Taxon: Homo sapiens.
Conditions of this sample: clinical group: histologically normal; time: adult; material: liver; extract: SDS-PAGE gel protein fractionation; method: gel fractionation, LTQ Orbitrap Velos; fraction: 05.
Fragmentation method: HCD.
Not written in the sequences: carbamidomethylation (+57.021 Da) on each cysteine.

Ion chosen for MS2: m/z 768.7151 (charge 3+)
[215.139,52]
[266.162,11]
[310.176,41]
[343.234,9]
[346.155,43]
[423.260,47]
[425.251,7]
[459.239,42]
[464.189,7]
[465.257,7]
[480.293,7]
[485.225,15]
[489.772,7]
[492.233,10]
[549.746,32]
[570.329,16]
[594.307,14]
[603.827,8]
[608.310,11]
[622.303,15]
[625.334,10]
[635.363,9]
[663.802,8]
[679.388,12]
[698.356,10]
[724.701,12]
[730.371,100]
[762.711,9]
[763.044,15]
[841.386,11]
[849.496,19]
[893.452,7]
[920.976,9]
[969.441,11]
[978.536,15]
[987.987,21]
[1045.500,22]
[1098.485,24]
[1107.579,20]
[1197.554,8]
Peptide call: DPGGHYTLQEVEEGLAQHKPV [0.99]
PTMs: none
Elemental formula: C101H154N28O34
Monoisotopic mass: 2303.1182 Da
Intensity explained: 59%
Organism: Homo sapiens
Precursor neutral mass: 2303.123 Da
Order taken from the database: P2-H5, Y6-L8, G14-L15, A16-Q17, P20-V21
Explained peaks: 215.139 -> y2, 266.162 -> int HK, 343.234 -> y3, 425.251 -> y8(2+), 464.189 -> b5, 465.257 -> int AQHK, 480.293 -> y4, 485.225 -> b9(2+), 489.772 -> y9(2+), 549.746 -> b10(2+), 603.827 -> y11(2+), 663.802 -> b12(2+), 679.388 -> y6, 730.371 -> y20(3+), 762.711 -> p-H2O(3+), 763.044 -> p-NH3(3+), 841.386 -> b8, 849.496 -> y8, 920.976 -> y16(2+), 969.441 -> b9, 978.536 -> y9, 1045.500 -> b19(2+), 1098.485 -> b10, 1107.579 -> y10, 1197.554 -> b11